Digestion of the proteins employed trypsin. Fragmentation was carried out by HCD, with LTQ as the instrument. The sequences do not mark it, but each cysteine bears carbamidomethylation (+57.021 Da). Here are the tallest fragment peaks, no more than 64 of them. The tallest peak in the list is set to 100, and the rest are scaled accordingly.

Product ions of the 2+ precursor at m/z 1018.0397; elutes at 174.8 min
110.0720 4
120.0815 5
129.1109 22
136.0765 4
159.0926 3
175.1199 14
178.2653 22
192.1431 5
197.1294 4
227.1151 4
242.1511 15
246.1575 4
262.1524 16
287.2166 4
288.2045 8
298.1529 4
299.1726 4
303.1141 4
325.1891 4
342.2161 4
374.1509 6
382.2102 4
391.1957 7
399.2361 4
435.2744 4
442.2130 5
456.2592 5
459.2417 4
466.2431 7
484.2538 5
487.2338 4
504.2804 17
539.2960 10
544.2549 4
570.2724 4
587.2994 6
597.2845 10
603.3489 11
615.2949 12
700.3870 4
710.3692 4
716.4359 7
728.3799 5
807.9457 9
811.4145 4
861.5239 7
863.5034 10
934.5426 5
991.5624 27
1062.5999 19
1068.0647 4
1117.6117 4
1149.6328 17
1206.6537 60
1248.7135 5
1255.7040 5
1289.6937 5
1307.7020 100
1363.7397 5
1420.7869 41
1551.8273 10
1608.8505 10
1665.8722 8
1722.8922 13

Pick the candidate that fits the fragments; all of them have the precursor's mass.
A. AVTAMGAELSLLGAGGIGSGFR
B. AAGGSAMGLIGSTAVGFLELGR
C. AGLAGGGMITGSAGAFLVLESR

Candidate C, AGLAGGGMITGSAGAFLVLESR.

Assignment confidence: confident, 99%
Labelled peaks:
ion	m/z
F immonium	120.0815
y1	175.1199
b3	242.1511
y2	262.1524
int GLAG	299.1726
int GGGM	303.1141
y3	391.1957
a7	456.2592
b7-H2O	466.2431
b7	484.2538
y4	504.2804
a8	587.2994
b8-H2O	597.2845
y5	603.3489
b8	615.2949
a9	700.3870
b9-H2O	710.3692
y6	716.4359
b9	728.3799
b10-H2O	811.4145
y7	863.5034
y8	934.5426
y9	991.5624
y10	1062.5999
y11	1149.6328
y12	1206.6537
y13-H2O	1289.6937
y13	1307.7020
y14	1420.7869
y15	1551.8273
y16	1608.8505
y17	1665.8722
y18	1722.8922